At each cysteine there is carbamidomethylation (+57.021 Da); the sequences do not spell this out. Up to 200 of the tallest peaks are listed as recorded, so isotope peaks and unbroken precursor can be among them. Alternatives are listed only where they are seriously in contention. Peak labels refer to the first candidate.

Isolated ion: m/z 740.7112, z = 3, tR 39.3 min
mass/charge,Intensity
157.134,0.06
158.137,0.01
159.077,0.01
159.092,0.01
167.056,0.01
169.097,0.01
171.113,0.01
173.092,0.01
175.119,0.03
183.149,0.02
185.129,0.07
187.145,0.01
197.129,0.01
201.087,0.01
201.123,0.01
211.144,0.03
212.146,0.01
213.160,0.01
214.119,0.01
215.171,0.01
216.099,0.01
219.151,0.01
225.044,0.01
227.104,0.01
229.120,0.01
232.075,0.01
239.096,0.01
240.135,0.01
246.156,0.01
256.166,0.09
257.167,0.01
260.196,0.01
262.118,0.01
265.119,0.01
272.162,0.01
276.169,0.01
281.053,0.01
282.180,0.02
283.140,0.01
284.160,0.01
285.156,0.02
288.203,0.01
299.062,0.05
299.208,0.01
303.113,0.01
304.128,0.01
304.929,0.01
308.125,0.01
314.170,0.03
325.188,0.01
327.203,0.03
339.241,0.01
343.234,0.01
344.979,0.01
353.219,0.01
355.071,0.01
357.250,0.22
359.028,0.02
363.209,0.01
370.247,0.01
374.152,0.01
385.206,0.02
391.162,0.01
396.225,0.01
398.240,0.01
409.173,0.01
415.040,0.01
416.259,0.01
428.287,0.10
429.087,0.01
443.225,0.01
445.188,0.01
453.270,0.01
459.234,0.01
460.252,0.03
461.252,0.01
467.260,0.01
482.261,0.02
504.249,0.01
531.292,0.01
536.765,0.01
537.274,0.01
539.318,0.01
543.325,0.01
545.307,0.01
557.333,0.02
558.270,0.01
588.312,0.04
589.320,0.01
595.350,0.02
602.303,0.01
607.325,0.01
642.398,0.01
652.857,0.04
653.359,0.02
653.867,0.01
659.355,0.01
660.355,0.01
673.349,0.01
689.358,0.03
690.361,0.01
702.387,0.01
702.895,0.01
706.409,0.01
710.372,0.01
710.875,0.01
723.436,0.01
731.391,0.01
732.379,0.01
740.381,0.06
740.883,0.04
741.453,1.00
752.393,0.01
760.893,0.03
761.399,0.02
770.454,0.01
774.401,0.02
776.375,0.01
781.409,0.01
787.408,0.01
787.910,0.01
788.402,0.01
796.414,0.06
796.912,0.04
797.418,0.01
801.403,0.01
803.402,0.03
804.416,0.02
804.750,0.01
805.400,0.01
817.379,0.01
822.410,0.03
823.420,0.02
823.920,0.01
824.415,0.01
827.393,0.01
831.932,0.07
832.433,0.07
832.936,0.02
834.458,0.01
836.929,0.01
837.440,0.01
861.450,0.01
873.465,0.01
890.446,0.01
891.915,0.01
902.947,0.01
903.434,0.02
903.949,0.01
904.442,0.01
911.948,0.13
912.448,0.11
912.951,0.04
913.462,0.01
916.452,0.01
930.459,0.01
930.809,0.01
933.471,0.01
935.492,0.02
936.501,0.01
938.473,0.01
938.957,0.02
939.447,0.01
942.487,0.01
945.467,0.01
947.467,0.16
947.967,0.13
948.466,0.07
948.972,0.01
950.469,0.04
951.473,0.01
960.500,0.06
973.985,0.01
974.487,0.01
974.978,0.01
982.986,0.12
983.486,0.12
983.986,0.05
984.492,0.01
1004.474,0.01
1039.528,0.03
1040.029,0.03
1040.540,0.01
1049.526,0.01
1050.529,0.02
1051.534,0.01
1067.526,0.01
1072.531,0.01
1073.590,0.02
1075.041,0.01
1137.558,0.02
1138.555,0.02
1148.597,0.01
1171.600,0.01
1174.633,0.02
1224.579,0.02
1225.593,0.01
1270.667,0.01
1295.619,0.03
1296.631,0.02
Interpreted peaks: y1 +R (175.119), y2 +T (276.169), y4 +PS (460.252), y5 +A (531.292), y6 +G (588.312), y7 +T (689.358), y8 +N (803.402), y9 +F (950.469), y11 +VV (1148.597), y12(2+) +R (652.857), y13(2+) +D (710.372), y14(2+) +T (760.893), y15(2+) +A (796.414), y16(2+) +A (831.932), y17(2+) +C (911.948), y18(2+) +A (947.467), y19(2+) +A (982.986), y20(2+) +L (1039.528), y21(2+) +A (1075.041), b3 +AAL (256.166), b4 +A (327.203), b5 +A (398.240), b6 +C (558.270), b11 (1072.531), b11(2+) (536.765), b12 +V (1171.600), b13 +V (1270.667), y4-NH3 (443.225), y15-H2O(2+) (787.408), y17-H2O(2+) (902.947), y17-NH3(2+) (903.434), y18-NH3(2+) (938.957), y19-H2O(2+) (973.985), a4 (299.208), a5 (370.247), int(TG) (159.077), int(AP) (169.097), int(AT) (173.092), int(NT) (216.099), int(AC) (232.075), int(FN) (262.118), int(AAC) (303.113), int(AACA) (374.152), b3 iso1 (257.167), y4 iso1 (461.252), y6 iso1 (589.320), y12(2+) iso1 (653.359), y7 iso1 (690.361), y13(2+) iso1 (710.875), y14(2+) iso1 (761.399), y15(2+) iso1 (796.912), y15(2+) iso2 (797.418), y16(2+) iso1 (832.433), y16(2+) iso2 (832.936), y17(2+) iso1 (912.448), y17(2+) iso2 (912.951), y18(2+) iso1 (947.967), y18(2+) iso2 (948.466), y18(2+) iso3 (948.972), y9 iso1 (951.473), y19-H2O(2+) iso1 (974.487), y19(2+) iso1 (983.486), y19(2+) iso2 (983.986), y19(2+) iso3 (984.492), y20(2+) iso1 (1040.029), y20(2+) iso2 (1040.540)
Peptide matches:
1. AALAACAATDRVVFNTGAPSTR - 99%
Chemical formula: C93H154N30O31S
Monoisotopic mass: 2219.1117 Da
Matched intensity: 43%
Cleavages seen: 20 of 21
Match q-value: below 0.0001
Protein's organism: Frankia alni
Precursor neutral mass: 2219.112 Da
Order taken from the database: P19-S20
Probably co-isolated: AIASSDLYNEQLR, 2+, precursor 740.38. Ions: b2 (185.129), y2 (288.203), y3 (416.259), y4 (545.307), y6 (822.410), y7 (935.492), y8 (1050.529), y9 (1137.558), y10 (1224.579), y11 (1295.619)

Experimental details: The biological material was derived from Frankia alni ACN14a. Sample details: strain: ACN14a. Protease: trypsin. Acquisition instrument: Q Exactive.